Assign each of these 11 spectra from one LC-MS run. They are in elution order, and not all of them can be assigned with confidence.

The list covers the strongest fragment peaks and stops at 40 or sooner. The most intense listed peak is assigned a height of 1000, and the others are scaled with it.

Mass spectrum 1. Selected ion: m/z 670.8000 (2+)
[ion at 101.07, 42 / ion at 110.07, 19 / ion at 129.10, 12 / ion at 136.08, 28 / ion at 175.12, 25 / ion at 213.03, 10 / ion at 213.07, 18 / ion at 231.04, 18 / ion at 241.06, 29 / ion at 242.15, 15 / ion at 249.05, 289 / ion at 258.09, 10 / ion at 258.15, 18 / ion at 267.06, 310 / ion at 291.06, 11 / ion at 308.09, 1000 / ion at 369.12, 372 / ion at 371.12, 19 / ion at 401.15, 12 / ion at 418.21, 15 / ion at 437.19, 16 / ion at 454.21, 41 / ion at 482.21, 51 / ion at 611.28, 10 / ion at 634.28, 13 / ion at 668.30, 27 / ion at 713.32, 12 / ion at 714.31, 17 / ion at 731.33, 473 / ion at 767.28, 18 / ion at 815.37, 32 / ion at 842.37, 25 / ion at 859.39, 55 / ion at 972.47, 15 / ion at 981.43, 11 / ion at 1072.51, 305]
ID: C(pyrocam)PQLQPSENER, probability 0.75
Peaks accounted for: Imm-Q (101.07); y1 (175.12); a2 (213.07); b2 (241.06); b3 (369.12); y3 (418.21); a4 (454.21); b4 (482.21); y5 (634.28); y6-H2O (713.32); y6-NH3 (714.31); y6 (731.33); y7-NH3 (842.37); y7 (859.39); y8 (972.47)

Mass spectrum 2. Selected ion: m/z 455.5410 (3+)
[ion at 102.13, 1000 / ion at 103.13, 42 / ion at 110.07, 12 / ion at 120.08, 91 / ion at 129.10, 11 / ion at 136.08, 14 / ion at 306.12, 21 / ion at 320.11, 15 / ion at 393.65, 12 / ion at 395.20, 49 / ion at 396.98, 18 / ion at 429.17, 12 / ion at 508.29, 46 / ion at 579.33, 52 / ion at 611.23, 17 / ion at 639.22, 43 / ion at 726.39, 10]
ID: C(pyrocam)DKDHFAIYGR, probability 0.35
Peaks accounted for: Imm-H (110.07); Imm-F (120.08); Imm-Y (136.08); b5^2 (320.11); b6^2 (393.65); y3 (395.20); b7^2 (429.17); y4 (508.29); y5 (579.33); a5 (611.23); b5 (639.22); y6 (726.39)

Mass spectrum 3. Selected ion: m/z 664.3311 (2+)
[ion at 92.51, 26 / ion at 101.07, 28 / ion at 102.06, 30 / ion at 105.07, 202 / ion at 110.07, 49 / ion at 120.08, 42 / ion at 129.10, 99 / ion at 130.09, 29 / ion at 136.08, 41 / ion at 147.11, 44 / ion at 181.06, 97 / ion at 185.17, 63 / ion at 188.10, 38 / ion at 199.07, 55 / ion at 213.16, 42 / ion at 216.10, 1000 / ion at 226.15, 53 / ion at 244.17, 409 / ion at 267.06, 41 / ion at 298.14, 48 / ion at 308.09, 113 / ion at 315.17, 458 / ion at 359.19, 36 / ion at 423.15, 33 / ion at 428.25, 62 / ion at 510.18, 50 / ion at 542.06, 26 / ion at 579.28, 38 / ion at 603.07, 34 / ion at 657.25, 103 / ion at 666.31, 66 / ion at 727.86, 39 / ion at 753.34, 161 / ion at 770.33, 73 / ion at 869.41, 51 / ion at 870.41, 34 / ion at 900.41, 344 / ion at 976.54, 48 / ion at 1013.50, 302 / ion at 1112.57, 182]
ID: SQVIFSSGYDPK, probability 0.75
Peaks accounted for: Imm-Q (101.07); Imm-F (120.08); y1-H2O (129.10); y1-NH3 (130.09); Imm-Y (136.08); y1 (147.11); internal VI-CO (185.17); a2 (188.10); b2-NH3 (199.07); internal VI (213.16); b2 (216.10); y2-H2O (226.15); y2 (244.17); b3-NH3 (298.14); b3 (315.17); y3 (359.19); internal SGYD (423.15); b4 (428.25); y5 (579.28); y6 (666.31); y7 (753.34); y8 (900.41); y9 (1013.50); y10 (1112.57)

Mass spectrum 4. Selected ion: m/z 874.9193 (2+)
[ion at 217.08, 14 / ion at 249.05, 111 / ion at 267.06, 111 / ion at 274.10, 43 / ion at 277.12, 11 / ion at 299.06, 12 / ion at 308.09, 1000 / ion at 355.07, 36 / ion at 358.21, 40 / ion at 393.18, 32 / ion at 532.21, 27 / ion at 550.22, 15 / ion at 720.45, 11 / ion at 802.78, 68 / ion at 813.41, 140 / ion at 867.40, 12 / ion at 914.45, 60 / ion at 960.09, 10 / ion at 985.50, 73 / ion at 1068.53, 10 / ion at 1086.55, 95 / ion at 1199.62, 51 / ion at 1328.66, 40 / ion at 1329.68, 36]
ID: SEGFELTATPTQEPNK, probability 0.75
Peaks accounted for: b2 (217.08); b3 (274.10); y3 (358.21); b5-H2O (532.21); b5 (550.22); y7 (813.41); y8 (914.45); y9 (985.50); y10-H2O (1068.53); y10 (1086.55); y11 (1199.62); y12 (1328.66)

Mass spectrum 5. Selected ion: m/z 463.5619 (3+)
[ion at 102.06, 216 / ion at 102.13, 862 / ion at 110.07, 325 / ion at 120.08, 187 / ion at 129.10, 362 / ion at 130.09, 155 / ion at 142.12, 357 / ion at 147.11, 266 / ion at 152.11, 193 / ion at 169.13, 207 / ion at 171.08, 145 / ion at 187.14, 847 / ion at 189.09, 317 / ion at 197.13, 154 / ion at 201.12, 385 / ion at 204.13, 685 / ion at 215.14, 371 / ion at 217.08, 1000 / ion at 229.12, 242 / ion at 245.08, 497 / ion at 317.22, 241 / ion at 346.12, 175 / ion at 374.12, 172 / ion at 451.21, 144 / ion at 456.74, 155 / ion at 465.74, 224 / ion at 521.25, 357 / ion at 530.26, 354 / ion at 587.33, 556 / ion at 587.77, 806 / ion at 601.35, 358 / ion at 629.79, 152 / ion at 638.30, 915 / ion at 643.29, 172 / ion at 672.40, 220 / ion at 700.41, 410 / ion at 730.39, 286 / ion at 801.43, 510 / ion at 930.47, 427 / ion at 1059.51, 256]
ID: LTDEEAEHFVAK, probability 0.75
Peaks accounted for: Imm-E (102.06); Imm-H (110.07); Imm-F (120.08); y1-H2O (129.10); y1-NH3 (130.09); y1 (147.11); a2 (187.14); internal TD-CO (189.09); b2-H2O (197.13); y2-NH3 (201.12); b2 (215.14); internal TD (217.08); internal DE (245.08); y3 (317.22); internal TDE (346.12); internal DEE (374.12); y8-H2O^2 (456.74); y8^2 (465.74); y9-H2O^2 (521.25); y9^2 (530.26); y10^2 (587.77); y5 (601.35); y11^2 (638.30); y6 (730.39); y7 (801.43); y8 (930.47); y9 (1059.51)

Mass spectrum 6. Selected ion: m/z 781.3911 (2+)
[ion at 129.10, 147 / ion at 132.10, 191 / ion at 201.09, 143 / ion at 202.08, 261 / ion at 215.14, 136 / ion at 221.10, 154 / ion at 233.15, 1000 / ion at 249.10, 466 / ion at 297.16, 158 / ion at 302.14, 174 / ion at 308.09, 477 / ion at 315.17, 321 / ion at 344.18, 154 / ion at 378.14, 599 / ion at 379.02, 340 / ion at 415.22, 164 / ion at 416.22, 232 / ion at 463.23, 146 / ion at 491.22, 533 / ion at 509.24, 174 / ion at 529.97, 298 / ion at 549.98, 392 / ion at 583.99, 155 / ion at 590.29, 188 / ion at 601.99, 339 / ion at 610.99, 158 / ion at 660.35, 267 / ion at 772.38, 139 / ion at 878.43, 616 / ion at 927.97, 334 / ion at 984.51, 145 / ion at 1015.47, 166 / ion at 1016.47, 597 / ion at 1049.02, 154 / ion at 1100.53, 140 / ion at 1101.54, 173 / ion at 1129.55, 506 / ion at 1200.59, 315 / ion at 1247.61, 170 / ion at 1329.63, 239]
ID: NSLTQDKNDIAETL, probability 0.75
Peaks accounted for: y1 (132.10); b2 (202.08); y2-H2O (215.14); y2 (233.15); b3-H2O (297.16); internal AET (302.14); b3 (315.17); y3-H2O (344.18); y4-H2O (415.22); b4 (416.22); prec-H2O^2 (772.38); b9 (1016.47); b10 (1129.55); b11 (1200.59); y11 (1247.61); b12 (1329.63)

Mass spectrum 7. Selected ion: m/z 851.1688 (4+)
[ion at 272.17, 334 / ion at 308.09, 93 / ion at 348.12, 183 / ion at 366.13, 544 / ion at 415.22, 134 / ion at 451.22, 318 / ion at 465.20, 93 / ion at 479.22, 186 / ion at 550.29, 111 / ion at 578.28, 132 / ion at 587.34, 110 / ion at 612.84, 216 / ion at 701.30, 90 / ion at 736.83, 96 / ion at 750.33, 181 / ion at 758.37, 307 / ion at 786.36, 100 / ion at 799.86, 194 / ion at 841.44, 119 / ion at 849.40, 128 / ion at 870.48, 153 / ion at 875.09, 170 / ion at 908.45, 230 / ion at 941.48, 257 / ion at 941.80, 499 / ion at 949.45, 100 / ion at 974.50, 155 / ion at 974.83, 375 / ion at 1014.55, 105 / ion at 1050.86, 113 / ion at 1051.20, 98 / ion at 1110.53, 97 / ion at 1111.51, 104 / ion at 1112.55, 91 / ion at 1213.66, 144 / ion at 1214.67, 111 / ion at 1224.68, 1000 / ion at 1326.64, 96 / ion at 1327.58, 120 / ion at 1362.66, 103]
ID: YSDIVVTTEDGHSFHHDHVPIYSHLLEPR selected as M+1, probability 0.90
Peaks accounted for: y2 (272.17); b3-H2O (348.12); b3 (366.13); internal SDIV (415.22); a4 (451.22); b4 (479.22); a5 (550.29); b5 (578.28); y10^2 (612.84); y22^3 (875.09); y24^3 (941.80); y25^3 (974.83); y8 (1014.55); y27^3 (1050.86); y10 (1224.68); y23^2 (1362.66)

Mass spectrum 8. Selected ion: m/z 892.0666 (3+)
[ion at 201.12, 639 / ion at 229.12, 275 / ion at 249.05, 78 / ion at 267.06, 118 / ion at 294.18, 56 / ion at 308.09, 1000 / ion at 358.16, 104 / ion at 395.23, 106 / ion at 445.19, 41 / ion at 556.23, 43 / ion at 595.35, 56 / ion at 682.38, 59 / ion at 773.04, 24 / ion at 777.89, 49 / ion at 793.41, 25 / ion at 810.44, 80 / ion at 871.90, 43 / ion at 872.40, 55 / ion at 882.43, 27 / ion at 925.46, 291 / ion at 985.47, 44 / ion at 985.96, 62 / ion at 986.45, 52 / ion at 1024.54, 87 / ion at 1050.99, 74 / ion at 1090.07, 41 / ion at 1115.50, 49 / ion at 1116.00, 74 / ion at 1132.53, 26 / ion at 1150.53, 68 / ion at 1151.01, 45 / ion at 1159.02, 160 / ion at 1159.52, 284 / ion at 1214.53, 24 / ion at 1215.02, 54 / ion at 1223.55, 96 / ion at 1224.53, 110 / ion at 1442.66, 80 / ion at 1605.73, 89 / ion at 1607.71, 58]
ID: DMESQLN(deam)LHYGSNC(cam)VDQSSITFK, probability 0.60; else DMESQ(deam)LNLHYGSNC(cam)VDQSSITFK, probability 0.15; else DMESQLNLHYGSNC(cam)VDQSSITFK selected as M+1, probability 0.15
Peaks accounted for (best match): y2 (294.18); y3 (395.23); y5 (595.35); y6 (682.38); y7-NH3 (793.41); y7 (810.44); y15^2 (871.90); y15^2 M+1 (872.40); y8 (925.46); y17^2 (985.96); y9 (1024.54); b10-H2O (1214.53); y13 (1442.66); y14 (1605.73)

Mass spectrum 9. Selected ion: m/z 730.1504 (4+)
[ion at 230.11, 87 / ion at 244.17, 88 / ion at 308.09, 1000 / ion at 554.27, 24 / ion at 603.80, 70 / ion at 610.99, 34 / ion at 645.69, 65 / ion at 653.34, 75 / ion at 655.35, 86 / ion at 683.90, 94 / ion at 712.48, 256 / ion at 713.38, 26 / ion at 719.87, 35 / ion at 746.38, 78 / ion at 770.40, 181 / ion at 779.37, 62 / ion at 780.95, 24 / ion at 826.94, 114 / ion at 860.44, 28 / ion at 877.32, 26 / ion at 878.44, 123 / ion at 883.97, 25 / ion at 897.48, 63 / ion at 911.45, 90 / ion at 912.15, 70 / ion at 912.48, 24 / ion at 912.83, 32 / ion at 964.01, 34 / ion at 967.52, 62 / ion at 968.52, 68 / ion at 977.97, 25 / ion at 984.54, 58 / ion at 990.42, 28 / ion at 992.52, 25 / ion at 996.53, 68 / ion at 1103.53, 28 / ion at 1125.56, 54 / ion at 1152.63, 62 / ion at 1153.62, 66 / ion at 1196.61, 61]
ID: LALN(deam)LKENSPALLTELAEVC(cam)EHVKPK, probability 0.45; else LALNLKEN(deam)SPALLTELAEVC(cam)EHVKPK, probability 0.35
Peaks accounted for (best match): y2 (244.17); y11^2 (655.35); y12^2 (719.87); y13^2 (770.40); y14^2 (826.94); y7 (897.48); y17^2 (967.52); b9 (984.54); y8 (996.53); y9 (1125.56); b11 (1152.63); b11 M+1 (1153.62); y10 (1196.61)

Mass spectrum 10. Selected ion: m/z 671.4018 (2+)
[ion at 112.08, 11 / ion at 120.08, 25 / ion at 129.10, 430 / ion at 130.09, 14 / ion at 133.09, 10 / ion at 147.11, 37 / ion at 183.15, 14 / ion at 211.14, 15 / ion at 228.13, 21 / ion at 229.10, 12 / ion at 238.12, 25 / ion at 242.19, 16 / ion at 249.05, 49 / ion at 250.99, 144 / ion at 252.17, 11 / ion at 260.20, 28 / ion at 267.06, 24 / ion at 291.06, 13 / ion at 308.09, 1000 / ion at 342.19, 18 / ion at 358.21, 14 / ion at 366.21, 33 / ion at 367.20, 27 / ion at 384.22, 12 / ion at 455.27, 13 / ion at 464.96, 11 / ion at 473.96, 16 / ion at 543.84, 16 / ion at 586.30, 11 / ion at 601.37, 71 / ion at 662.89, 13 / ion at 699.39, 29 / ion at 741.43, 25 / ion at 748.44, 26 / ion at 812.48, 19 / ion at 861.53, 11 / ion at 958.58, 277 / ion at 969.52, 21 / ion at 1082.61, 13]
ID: (fo)-NLKPLFPMLLK, probability 0.80
Peaks accounted for: Imm-F (120.08); y1-H2O (129.10); y1-NH3 (130.09); y1 (147.11); a2 (228.13); b2-H2O (238.12); y2-H2O (242.19); y2 (260.20); internal PML (342.19); internal PLF (358.21); b3-H2O (366.21); b3-NH3 (367.20); b3 (384.22); internal PLFP (455.27); y9^2 (543.84); y5 (601.37); prec-NH3^2 (662.89); internal PLFPML (699.39); b6 (741.43); y6 (748.44); y7 (861.53); y8 (958.58); b8 (969.52); b9 (1082.61)

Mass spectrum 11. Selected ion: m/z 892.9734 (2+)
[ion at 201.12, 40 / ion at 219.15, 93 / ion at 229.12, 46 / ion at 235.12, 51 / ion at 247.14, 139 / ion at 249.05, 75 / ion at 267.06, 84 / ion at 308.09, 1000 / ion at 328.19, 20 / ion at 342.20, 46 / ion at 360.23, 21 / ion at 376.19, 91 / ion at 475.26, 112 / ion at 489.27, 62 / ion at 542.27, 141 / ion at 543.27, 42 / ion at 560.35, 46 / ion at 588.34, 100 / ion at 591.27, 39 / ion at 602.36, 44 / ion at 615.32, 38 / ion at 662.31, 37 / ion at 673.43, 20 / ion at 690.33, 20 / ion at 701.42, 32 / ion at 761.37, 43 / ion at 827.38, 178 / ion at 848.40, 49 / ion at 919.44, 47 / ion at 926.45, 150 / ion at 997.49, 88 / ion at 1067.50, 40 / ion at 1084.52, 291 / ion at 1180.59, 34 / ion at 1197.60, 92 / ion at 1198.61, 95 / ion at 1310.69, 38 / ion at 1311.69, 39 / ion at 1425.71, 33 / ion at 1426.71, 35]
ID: VFLDLLSAVGNNPHAAF, probability 0.99
Peaks accounted for: internal LS (201.12); a2 (219.15); internal LD (229.12); internal PH (235.12); b2 (247.14); internal LDL (342.20); b3 (360.23); internal FLD (376.19); b4 (475.26); internal FLDL (489.27); y5 (542.27); a5 (560.35); b5 (588.34); a6 (673.43); b6 (701.42); y8 (827.38); y9 (926.45); y10 (997.49); y11 (1084.52); y12 (1197.60); y12 M+1 (1198.61); y13 (1310.69); y13 M+1 (1311.69); y14 (1425.71); y14 M+1 (1426.71)

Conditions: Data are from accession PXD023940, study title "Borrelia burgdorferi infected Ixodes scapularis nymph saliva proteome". The study identifies saliva proteins secreted by Ixodes scapularis nymph ticks, uninfected or infected with Borrelia burgdorferi, to find candidates linked to Lyme disease transmission. Saliva was collected non-invasively from unfed nymphs, from nymphs fed on rabbits every 12 h through 72 h, and from replete-fed nymphs. Each time point was analysed by LC-MS/MS in triplicate. Experimental condition: organism: Ixodes scapularis; material: saliva. Proteins were cut into peptides with trypsin. Spectra were acquired on Q Exactive.